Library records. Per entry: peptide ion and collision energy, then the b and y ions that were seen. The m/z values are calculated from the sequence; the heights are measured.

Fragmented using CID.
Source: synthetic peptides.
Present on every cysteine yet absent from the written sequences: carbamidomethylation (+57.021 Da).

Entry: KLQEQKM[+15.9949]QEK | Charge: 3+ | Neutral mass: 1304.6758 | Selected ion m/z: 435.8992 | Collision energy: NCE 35
147.113[43] (y1)
242.186[36] (b2)
276.128[90] (y4++)
276.155[90] (y2)
340.176[181] (y5++)
370.245[47] (b3)
404.205[225] (y6++)
404.214[225] (y3)
451.742[29] (b7++)
468.726[53] (y7++)
499.287[141] (b4)
532.756[304] (y8++)
551.249[172] (y4)
589.298[999] (y9++)
679.344[23] (y5)
902.476[23] (b7)
//

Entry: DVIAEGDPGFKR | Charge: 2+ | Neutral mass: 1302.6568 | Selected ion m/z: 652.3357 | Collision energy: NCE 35
215.103[42] (b2)
303.214[9] (y2)
328.187[78] (b3)
360.195[1] (y6++)
388.706[5] (y7++)
399.224[67] (b4)
450.282[6] (y3)
453.227[12] (y8++)
488.746[64] (y9++)
507.304[7] (y4)
528.266[76] (b5)
545.288[139] (y10++)
565.280[2] (b11++)
585.288[20] (b6)
594.822[40] (y11++)
604.357[999] (y5)
700.315[221] (b7)
719.383[21] (y6)
776.405[122] (y7)
797.368[1] (b8)
854.389[2] (b9)
905.448[101] (y8)
976.485[121] (y9)
1001.457[7] (b10)
1089.569[20] (y10)
1129.552[2] (b11)
//

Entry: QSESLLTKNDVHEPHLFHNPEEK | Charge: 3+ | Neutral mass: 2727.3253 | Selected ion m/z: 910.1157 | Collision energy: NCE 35
276.155[45] (y2)
345.140[16] (b3)
405.198[11] (y3)
432.173[26] (b4)
444.245[17] (b8++)
501.267[29] (b9++)
502.251[224] (y4)
507.256[22] (y8++)
545.257[26] (b5)
608.314[31] (b11++)
616.294[157] (y5)
624.312[487] (y10++)
658.341[134] (b6)
676.844[28] (b12++)
688.833[155] (y11++)
741.365[170] (b13++)
753.353[189] (y6)
757.363[263] (y12++)
759.388[55] (b7)
806.897[999] (y13++)
858.421[172] (b15++)
864.410[236] (y14++)
887.483[322] (b8)
921.432[145] (y15++)
985.479[315] (y16++)
988.497[55] (b17++)
1001.526[46] (b9)
1013.505[192] (y8)
1036.003[406] (y17++)
1057.027[14] (b18++)
1092.545[310] (y18++)
1116.553[148] (b10)
1149.087[55] (y19++)
1150.564[92] (y9)
1162.575[50] (b20++)
1192.603[128] (y20++)
1215.622[35] (b11)
1227.096[57] (b21++)
1247.617[555] (y10)
1257.125[80] (y21++)
1291.617[134] (b22++)
1300.641[53] (y22++)
1352.680[24] (b12)
1376.659[42] (y11)
1481.723[85] (b13)
1513.718[27] (y12)
1612.787[10] (y13)
1715.835[4] (b15)
1975.987[2] (b17)
//

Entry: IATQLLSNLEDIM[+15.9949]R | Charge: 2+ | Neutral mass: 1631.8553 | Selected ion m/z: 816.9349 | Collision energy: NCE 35
286.176[8] (b3)
322.154[84] (y2)
414.235[78] (b4)
435.238[118] (y3)
497.237[4] (y8++)
527.319[206] (b5)
550.265[399] (y4)
610.321[8] (y10++)
640.403[193] (b6)
674.350[63] (y11++)
679.308[431] (y5)
724.874[193] (y12++)
727.435[45] (b7)
760.393[28] (y13++)
792.392[182] (y6)
841.478[56] (b8)
906.435[364] (y7)
954.562[176] (b9)
993.467[999] (y8)
1083.604[188] (b10)
1106.551[581] (y9)
1198.631[106] (b11)
1219.635[171] (y10)
1311.715[75] (b12)
1347.694[17] (y11)
1448.741[12] (y12)
1458.751[55] (b13)
//

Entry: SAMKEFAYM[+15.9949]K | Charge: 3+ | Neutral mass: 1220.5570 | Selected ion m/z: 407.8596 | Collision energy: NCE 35
147.113[17] (y1)
159.076[70] (b2)
229.109[12] (y3++)
264.628[16] (y4++)
274.131[6] (b5++)
290.117[4] (b3)
294.148[18] (y2)
338.162[21] (y5++)
347.665[18] (b6++)
383.184[33] (b7++)
402.683[3] (y6++)
418.212[4] (b4)
457.212[95] (y3)
464.715[9] (b8++)
466.731[37] (y7++)
528.249[46] (y4)
532.251[999] (y8++)
538.233[18] (b9++)
547.254[27] (b5)
567.770[72] (y9++)
675.317[9] (y5)
694.323[17] (b6)
765.360[5] (b7)
804.360[8] (y6)
928.423[1] (b8)
932.455[1] (y7)
//

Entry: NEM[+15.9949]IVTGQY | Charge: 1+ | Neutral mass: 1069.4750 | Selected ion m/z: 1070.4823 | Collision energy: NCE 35
310.140[11] (y2)
367.161[12] (y3)
391.128[209] (b3)
468.209[55] (y4)
504.212[328] (b4)
567.277[161] (y5)
603.281[641] (b5)
680.361[107] (y6)
704.328[387] (b6)
761.350[190] (b7)
827.397[112] (y7)
889.408[999] (b8)
956.439[17] (y8)
//